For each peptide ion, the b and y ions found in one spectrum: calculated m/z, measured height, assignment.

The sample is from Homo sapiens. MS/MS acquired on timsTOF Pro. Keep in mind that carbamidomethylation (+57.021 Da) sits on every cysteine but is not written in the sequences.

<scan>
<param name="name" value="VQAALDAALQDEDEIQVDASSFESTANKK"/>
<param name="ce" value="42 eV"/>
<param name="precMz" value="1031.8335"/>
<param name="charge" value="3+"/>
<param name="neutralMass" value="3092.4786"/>
<peak_mz>299.171 370.208 483.293 561.336 598.320 740.394 812.912 1056.982 1098.543 1177.553 1213.072</peak_mz>
<height>78 86 71 76 92 72 46 100 68 47 73</height>
<assignment>"b(3)" "b(4)" "b(5)" "y(5)" "b(6)" "b(8)" "y(15)^2" "y(19)^2" "y(10)" "y(21)^2" "y(22)^2"</assignment>
</scan>

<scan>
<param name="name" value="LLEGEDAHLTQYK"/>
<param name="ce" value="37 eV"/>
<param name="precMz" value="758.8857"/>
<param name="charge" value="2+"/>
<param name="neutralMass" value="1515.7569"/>
<peak_mz>227.175 310.176 356.218 413.239 438.235 539.282 542.282 652.366 657.309 728.346 789.425 860.462 865.405 975.489 978.489 1079.537 1104.532 1161.553 1207.595 1290.596 1370.659</peak_mz>
<height>52 86 51 26 36 100 31 21 28 81 72 31 44 32 20 50 18 33 13 52 28</height>
<assignment>"b(2)" "y(2)" "b(3)" "b(4)" "y(3)" "y(4)" "b(5)" "y(5)" "b(6)" "b(7)" "y(6)" "y(7)" "b(8)" "y(8)" "b(9)" "b(10)" "y(9)" "y(10)" "b(11)" "y(11)" "b(12)"</assignment>
</scan>

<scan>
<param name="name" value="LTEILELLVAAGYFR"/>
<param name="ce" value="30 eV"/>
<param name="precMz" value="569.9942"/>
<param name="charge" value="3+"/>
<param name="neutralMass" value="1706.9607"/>
<peak_mz>344.182 457.266 485.251 542.272 613.309 684.346 699.392 783.415 812.476 896.499</peak_mz>
<height>46 48 42 15 23 54 26 38 100 40</height>
<assignment>"b(3)" "b(4)" "y(3)" "y(4)" "y(5)" "y(6)" "b(6)" "y(7)" "b(7)" "y(8)"</assignment>
</scan>

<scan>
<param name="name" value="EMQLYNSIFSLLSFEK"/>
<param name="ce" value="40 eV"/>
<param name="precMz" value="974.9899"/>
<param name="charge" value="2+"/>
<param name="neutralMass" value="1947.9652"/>
<peak_mz>389.149 502.233 510.256 665.296 823.456 866.371 970.524</peak_mz>
<height>45 54 50 35 100 43 57</height>
<assignment>"b(3)" "b(4)" "y(4)" "b(5)" "y(7)" "b(7)" "y(8)"</assignment>
</scan>

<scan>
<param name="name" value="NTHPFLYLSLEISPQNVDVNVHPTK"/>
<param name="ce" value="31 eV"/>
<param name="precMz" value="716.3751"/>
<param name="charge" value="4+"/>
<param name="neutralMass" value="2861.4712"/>
<peak_mz>345.213 493.758 674.354 710.362 717.870 794.452 838.934 873.425 909.479 986.509 1515.784</peak_mz>
<height>93 71 100 37 91 45 70 68 94 9 86</height>
<assignment>"y(3)" "b(8)^2" "y(12)^2" "b(6)" "y(13)^2" "y(7)" "y(15)^2" "b(7)" "y(8)" "b(8)" "b(13)"</assignment>
</scan>

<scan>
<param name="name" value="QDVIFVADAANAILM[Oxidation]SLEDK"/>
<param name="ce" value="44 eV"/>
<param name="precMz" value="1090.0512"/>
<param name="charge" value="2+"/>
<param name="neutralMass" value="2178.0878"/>
<peak_mz>244.093 591.298 603.314 738.334 773.419 851.418 1030.520 1291.656</peak_mz>
<height>86 37 72 45 100 47 34 32</height>
<assignment>"b(2)" "y(5)" "b(5)" "y(6)" "b(7)" "y(7)" "b(10)" "y(12)"</assignment>
</scan>

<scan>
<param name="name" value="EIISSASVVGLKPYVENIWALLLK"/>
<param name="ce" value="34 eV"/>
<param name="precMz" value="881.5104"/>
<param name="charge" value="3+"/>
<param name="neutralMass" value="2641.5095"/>
<peak_mz>243.134 356.218 373.281 443.250 557.402 599.863 641.374 729.921 743.481 793.969 850.511 879.022 886.488 893.983 928.556 950.525 970.608 978.090 1021.606 1100.641 1144.157 1184.688 1200.699</peak_mz>
<height>36 36 45 78 65 41 89 91 40 96 58 75 8 100 62 78 68 73 88 78 85 18 60</height>
<assignment>"b(2)" "b(3)" "y(3)" "b(4)" "y(5)" "y(10)^2" "b(13)^2" "y(12)^2" "y(6)" "y(13)^2" "y(14)^2" "y(15)^2" "b(9)" "b(17)^2" "y(16)^2" "b(18)^2" "y(8)" "y(17)^2" "y(18)^2" "y(20)^2" "y(21)^2" "b(12)" "y(22)^2"</assignment>
</scan>

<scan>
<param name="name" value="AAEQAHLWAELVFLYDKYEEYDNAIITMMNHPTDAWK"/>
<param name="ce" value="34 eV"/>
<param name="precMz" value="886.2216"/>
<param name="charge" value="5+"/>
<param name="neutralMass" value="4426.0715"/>
<peak_mz>404.229 554.265 610.807 615.773 660.341 666.297 717.357 721.363 722.839 733.875 779.381 814.900 854.416 871.921 968.458 978.479 1075.041 1099.499 1107.522 1220.606</peak_mz>
<height>66 76 48 58 100 93 32 66 75 76 81 47 60 64 42 24 44 61 42 7</height>
<assignment>"y(3)" "b(10)^2" "b(11)^2" "y(10)^2" "b(12)^2" "y(11)^2" "y(6)" "b(7)" "y(12)^2" "b(13)^2" "y(13)^2" "y(14)^2" "y(7)" "y(15)^2" "y(8)" "b(9)" "b(18)^2" "y(9)" "b(10)" "b(11)"</assignment>
</scan>

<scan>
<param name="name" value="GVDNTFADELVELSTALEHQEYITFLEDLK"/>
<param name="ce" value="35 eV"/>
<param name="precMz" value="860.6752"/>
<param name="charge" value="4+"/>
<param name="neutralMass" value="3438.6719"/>
<peak_mz>260.197 272.124 375.224 382.713 386.167 433.237 487.215 489.779 504.266 571.311 617.350 634.283 699.861 705.320 764.419 768.391 820.347 832.912 865.467 889.454 924.973 949.390 975.496 978.551 1019.012 1021.489 1062.474 1075.554 1140.076 1141.614 1150.040 1161.542 1189.610 1231.572 1246.152 1270.656 1290.585 1398.715 1403.669 1403.705 1535.774</peak_mz>
<height>26 23 35 68 63 31 56 29 33 31 33 20 32 64 85 46 7 31 17 49 46 65 100 26 51 25 21 91 85 30 23 8 40 26 17 6 31 13 34 27 10</height>
<assignment>"y(2)" "b(3)" "y(3)" "y(6)^2" "b(4)" "y(7)^2" "b(5)" "y(8)^2" "y(4)" "y(9)^2" "y(5)" "b(6)" "y(11)^2" "b(7)" "y(6)" "y(12)^2" "b(8)" "y(13)^2" "y(7)" "y(14)^2" "y(15)^2" "b(9)" "y(16)^2" "y(8)" "y(17)^2" "b(19)^2" "b(10)" "y(18)^2" "y(19)^2" "y(9)" "b(21)^2" "b(11)" "y(20)^2" "b(22)^2" "y(21)^2" "y(10)" "b(12)" "y(11)" "b(13)" "y(24)^2" "y(12)"</assignment>
</scan>

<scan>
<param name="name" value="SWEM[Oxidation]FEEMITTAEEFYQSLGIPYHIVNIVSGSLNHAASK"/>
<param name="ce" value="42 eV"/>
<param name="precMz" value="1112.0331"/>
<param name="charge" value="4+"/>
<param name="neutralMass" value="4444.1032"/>
<peak_mz>274.119 305.182 376.219 403.161 442.733 486.249 513.278 535.783 550.197 592.325 627.321 649.347 697.265 740.405 823.952 826.308 827.437 884.458 905.484 954.010 955.350 971.490 1010.552 1039.063 1070.559 1086.391 1095.605 1139.121 1183.643 1199.475 1203.150 1284.682 1297.686 1300.522 1358.216 1396.754 1401.570 1422.738 1487.259 1522.777 1601.650</peak_mz>
<height>38 35 48 25 38 31 100 28 90 46 25 49 97 25 40 31 18 45 33 46 71 56 41 41 23 76 27 26 10 98 33 36 24 10 17 15 63 31 23 29 33</height>
<assignment>"b(2)" "y(3)" "y(4)" "b(3)" "y(9)^2" "y(10)^2" "y(5)" "y(11)^2" "b(4)" "y(12)^2" "y(6)" "y(13)^2" "b(5)" "y(7)" "y(16)^2" "b(6)" "y(8)" "y(9)" "y(17)^2" "y(18)^2" "b(7)" "y(10)" "y(19)^2" "y(20)^2" "y(11)" "b(8)" "y(21)^2" "y(22)^2" "y(12)" "b(9)" "y(23)^2" "y(24)^2" "y(13)" "b(10)" "y(25)^2" "y(14)" "b(11)" "y(26)^2" "y(27)^2" "y(28)^2" "b(13)"</assignment>
</scan>